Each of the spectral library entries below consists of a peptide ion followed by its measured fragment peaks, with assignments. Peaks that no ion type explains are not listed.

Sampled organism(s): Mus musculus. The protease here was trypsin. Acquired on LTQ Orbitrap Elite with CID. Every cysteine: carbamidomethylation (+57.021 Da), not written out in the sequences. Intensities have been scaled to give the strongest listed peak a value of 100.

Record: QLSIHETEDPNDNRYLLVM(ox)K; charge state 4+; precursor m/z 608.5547
<pre>
• (281.161,6) = b5-H2O++
• (327.130,4) = DPN internal
• (345.682,10) = b6-H2O++
• (396.208,6) = b7-H2O++
• (424.256,3) = b4-H2O
• (460.244,36) = y11+++
• (460.726,5) = b8-H2O++
• (498.587,8) = y12+++
• (498.921,9) = y12+++ 13C
• (518.241,51) = b9-H2O++
• (526.801,54) = y8++
• (561.315,8) = b5-H2O
• (584.311,5) = y9++
• (604.053,11) = p-H2O++++
• (604.305,7) = p-H2O++++ 13C
• (604.554,20) = p-H2O++++ 13C2
• (604.804,20) = p-H2O++++ 13C3
• (641.336,4) = y10++
• (657.867,4) = y11-CH4SO++
• (663.984,5) = y16+++
• (664.322,9) = y16+++ 13C
• (681.301,26) = b12-H2O++
• (689.862,100) = y11++
• (730.691,20) = y18+++
• (747.377,24) = y12++
• (747.876,26) = y12++ 13C
• (792.391,9) = b7-NH3
• (811.896,10) = y13++
• (862.420,14) = y14++
• (921.439,7) = b8-NH3
• (926.951,6) = y15++
• (954.948,3) = b16-NH3++
• (1035.481,4) = b9-H2O
• (1036.459,16) = b9-NH3
</pre>
Confidence: 99%

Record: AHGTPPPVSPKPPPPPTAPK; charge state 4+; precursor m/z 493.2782
<pre>
• (209.104,28) = b2
• (281.144,43) = b6++
• (305.683,6) = y6++
• (329.670,46) = b7++
• (376.228,6) = y11+++
• (379.204,56) = b8++
• (389.549,22) = b12+++
• (405.237,7) = y12+++
• (421.900,90) = b13+++
• (422.720,25) = b9++
• (454.252,100) = b14+++
• (464.227,17) = b5
• (486.603,26) = b15+++
• (486.937,28) = b15+++ 13C
• (495.297,8) = y5-H2O
• (513.304,84) = y5
• (554.832,9) = y11-H2O++
• (561.280,6) = b6
• (563.835,30) = y11++
• (583.820,33) = b12++
• (592.350,22) = y6-H2O
• (598.347,24) = y12-H2O++
• (607.352,79) = y12++
• (610.358,71) = y6
• (632.344,7) = b13++
• (647.882,7) = y13-H2O++
• (648.384,7) = y13-H2O++ 13C
• (656.887,23) = y13++
• (680.871,7) = b14++
• (696.406,11) = y14-H2O++
• (696.906,14) = y14-NH3++
• (705.414,39) = y14++
• (707.408,7) = y7
• (757.403,11) = b8
</pre>
Confidence: 99%